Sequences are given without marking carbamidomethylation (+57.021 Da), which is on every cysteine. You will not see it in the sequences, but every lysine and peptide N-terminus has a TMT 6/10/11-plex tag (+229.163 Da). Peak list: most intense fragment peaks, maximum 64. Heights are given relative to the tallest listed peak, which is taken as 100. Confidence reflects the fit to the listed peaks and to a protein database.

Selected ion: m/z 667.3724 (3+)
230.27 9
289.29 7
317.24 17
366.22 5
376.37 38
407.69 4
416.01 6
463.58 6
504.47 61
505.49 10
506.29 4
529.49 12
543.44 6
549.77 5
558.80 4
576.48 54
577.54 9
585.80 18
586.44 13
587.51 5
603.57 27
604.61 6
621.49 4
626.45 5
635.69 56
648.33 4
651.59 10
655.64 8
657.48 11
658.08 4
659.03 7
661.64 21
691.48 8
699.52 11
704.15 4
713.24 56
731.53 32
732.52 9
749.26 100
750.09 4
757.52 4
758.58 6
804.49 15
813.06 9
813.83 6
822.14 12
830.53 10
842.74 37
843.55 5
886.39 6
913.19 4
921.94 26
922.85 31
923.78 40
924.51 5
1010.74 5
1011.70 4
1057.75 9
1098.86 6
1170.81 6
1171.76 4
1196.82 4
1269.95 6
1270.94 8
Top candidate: SPFSVGVSPSLDLSK + a sodium ion in place of a proton (+21.982 Da) (site open) [90%]
Organism: Mus musculus; Observed mass: 1999.095 Da
Annotated peaks: a1 at 289.29 | b1 at 317.24 | y1 at 376.37 | b3-H2O at 543.44 | y3 at 576.48 | y3 isotope at 577.54 | b11-H2O 2+ at 635.69 | b4 at 648.33 | p-H2O 3+ at 661.64 | b12 2+ or y4 at 713.24 | b6 at 804.49 | b14 2+ at 813.06 | y14 2+ at 842.74 | y7 at 1010.74 | y9 at 1196.82

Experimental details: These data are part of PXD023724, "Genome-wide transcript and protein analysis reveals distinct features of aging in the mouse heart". Derived from Mus musculus. Recorded for this sample: strain: Diversity Outbred; material: heart; mixed in run: 10 mice of ages 6, 12 and 18 months, both sexes. Proteins were digested with trypsin. Spectra were acquired by CID fragmentation; the instrument was Orbitrap Fusion. The fragment scans are low resolution (about ±0.5 m/z).